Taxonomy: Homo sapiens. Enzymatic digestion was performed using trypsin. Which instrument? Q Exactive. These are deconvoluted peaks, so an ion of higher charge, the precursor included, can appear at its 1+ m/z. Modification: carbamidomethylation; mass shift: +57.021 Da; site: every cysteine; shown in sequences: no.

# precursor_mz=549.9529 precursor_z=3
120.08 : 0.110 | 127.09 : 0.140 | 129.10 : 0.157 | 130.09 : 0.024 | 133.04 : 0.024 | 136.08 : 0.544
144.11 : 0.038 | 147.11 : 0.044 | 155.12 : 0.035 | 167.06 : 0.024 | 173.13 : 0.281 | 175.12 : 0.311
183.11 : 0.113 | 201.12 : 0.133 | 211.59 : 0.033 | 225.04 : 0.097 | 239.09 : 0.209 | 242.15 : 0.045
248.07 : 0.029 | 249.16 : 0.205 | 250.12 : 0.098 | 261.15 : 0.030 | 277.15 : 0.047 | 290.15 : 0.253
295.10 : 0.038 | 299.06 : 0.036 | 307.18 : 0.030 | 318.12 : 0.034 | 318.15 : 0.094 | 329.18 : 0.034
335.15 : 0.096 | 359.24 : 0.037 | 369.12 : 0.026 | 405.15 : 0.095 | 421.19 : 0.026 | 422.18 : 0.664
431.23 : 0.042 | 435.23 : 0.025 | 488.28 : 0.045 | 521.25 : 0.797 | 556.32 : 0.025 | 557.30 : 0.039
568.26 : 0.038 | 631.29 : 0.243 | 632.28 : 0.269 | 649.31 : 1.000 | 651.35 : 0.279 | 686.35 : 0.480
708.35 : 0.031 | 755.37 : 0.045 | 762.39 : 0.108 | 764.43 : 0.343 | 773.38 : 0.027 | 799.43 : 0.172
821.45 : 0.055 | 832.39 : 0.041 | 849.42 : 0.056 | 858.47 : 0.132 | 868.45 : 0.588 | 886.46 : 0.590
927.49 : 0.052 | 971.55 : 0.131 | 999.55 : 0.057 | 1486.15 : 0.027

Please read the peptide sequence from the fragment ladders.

Precursor: m/z 549.9529; charge: 3+; neutral mass: 1646.837 Da.

We read the y series from the C-terminus, starting from water plus a proton (19.018):
y1 175.12: +156.10 = R
y2 335.15: +160.03 = C(+57.02)
y3 422.18: +87.03 = S
y4 521.25: +99.07 = V
y5 649.31: +128.06 = Q
y6 762.39: +113.08 = L/I
y7 849.42: +87.03 = S
Step from the final y ion to the whole peptide (MH+): 798.42 = a gap, left open

The b-ion series, read from the N-terminus, with a start of 1.007 (one proton):
b2 201.12: +200.11 = a gap that fits L/I + S, or T + V (order open)
b? 557.30: +356.18 = a gap, left open
b? 686.35: +129.05 = E
b? 799.43: +113.08 = L/I
b? 886.46: +87.03 = S
b? 999.55: +113.09 = L/I

These steps get as far as [gap 200.11][gap 356.18]ELSLQVSCR, leaving the gaps open. L is written for L/I.

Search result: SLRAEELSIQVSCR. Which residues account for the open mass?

200.11 = SL (calculated 200.116)
356.18 = RAE (calculated 356.181)
Total: 1646.841 Da calculated, 1646.837 Da from the precursor.

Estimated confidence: 99%
Peak annotations:
- y5, 649.31
- y4, 521.25
- y3, 422.18
- b8, 886.46
- b8-H2O, 868.45
- b6, 686.35
- y1, 175.12
- a2, 173.13
- y5-NH3, 632.28
- y5-H2O, 631.29
- b7, 799.43
- b2, 201.12
- a8, 858.47
- a9, 971.55
- b2-H2O, 183.11
- y6, 762.39
- y2, 335.15
- y3-NH3, 405.15
- b9, 999.55
- y7, 849.42
- int(IQ), 242.15
- y7-NH3, 832.39
- b5, 557.30
- int(SIQ), 329.18
- y3++, 211.59
- int(SC), 248.07
- imm. C(cam), 133.04